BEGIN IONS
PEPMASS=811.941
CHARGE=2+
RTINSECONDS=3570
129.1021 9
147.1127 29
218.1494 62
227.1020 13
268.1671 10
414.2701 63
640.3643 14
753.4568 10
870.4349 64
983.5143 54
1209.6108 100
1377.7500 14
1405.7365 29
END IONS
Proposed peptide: VADALREDIPEPVAK (probable, 90%)
Modifications: none; Molecular formula: C71H119N19O24; Calculated mass: 1621.8675 Da; Cleavages seen: 5 of 14; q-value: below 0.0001; Observed mass: 1621.867 Da; Residues whose order the peaks leave open: V1-D8, P10-E11, P12-V13
Assigned peaks:
ion	m/z
y1	147.11
y2	218.15
y4	414.27
y6	640.36
y7	753.46
b8	870.43
b9	983.51
b11	1209.61
b13	1405.74
y1-H2O	129.10
int PE	227.10
int PVA	268.17

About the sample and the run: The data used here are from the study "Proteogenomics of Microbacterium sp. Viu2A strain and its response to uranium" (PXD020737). Sample organism: Microbacterium sp. The sample: strain: Viu2A. Proteins were digested with trypsin. Measured on Q Exactive HF.